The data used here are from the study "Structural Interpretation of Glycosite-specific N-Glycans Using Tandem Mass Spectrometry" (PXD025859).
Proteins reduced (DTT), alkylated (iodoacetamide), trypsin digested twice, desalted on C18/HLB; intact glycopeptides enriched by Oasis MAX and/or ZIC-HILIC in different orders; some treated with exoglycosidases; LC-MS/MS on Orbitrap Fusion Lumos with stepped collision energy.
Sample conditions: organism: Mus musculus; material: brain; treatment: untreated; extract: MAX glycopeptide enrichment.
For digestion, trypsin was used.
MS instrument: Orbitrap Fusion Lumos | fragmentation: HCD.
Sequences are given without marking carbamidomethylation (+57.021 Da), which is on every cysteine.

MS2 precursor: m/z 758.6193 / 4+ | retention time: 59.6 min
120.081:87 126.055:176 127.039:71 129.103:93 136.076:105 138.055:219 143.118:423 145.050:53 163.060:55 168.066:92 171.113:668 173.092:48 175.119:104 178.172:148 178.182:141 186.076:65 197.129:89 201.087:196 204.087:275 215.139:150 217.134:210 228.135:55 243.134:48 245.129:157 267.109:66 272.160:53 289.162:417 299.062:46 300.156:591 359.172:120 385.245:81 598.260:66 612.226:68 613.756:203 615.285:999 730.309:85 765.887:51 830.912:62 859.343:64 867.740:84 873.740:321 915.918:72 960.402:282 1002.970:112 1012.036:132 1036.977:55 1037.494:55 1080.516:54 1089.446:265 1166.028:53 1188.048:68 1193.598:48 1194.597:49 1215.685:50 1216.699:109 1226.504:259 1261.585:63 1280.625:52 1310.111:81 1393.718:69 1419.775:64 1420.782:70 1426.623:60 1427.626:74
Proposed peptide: VAEIPFNSTNKYQLSIHETEDPNDNR 0.99
Modifications: none | Chemical formula: C130H199N37O47 | Error: +5.3 ppm | Explained intensity: 69% | Bonds covered: 15 of 25 | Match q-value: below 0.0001 | Order not fixed by the main ion series: V1-A2, N7-T9, N10-K11, Y12-L14, S15-I16, T19-E20, P22-D24
Ions assigned: imm F 120.081, imm Y 136.076, a2 143.118, b2 171.113, internal AE-CO 173.092, y1 175.119, internal AE 201.087, internal EI-CO 215.139, internal PF-CO 217.134, internal EI 243.134, internal PF 245.129, internal HE 267.109, a3 272.160, y2 289.162, b3 300.156, internal PFN 359.172, y5-NH3 598.260, y10++ 613.756, y5 615.285, y6 730.309, y22+++ 873.740, y15++ 915.918, y8 960.402, y17++ 1036.977, y9 1089.446, y20++ 1188.048, y10 1226.504, y21++ 1261.585, y22++ 1310.111, y12 1426.623, y12 isotope 1427.626